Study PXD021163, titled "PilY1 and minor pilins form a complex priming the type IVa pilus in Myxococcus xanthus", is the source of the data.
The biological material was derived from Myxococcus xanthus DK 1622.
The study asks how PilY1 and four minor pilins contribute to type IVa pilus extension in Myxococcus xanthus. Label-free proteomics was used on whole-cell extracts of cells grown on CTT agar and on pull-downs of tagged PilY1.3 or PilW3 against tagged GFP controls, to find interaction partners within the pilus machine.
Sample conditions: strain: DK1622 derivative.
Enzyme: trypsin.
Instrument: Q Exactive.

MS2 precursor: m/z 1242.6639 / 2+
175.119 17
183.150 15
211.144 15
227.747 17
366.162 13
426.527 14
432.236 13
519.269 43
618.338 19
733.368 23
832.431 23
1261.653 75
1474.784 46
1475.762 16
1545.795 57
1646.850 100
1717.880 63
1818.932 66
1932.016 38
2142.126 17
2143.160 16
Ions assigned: y1 (175.12) | internal PL-CO (183.15) | internal PL (211.14) | y3 (432.24) | y4 (519.27) | y5 (618.34) | y6 (733.37) | y7 (832.43) | y11 (1261.65) | y14 (1545.80) | y15 (1646.85) | y16 (1717.88) | y17 (1818.93) | y18 (1932.02)
Putative peptide: GPSTPLLTATANVTQSLVDVSAWR, 0.50 / GPSTPLITATANVTQSLVDVSAWR, 0.50
The I/L forms fit the peaks equally well.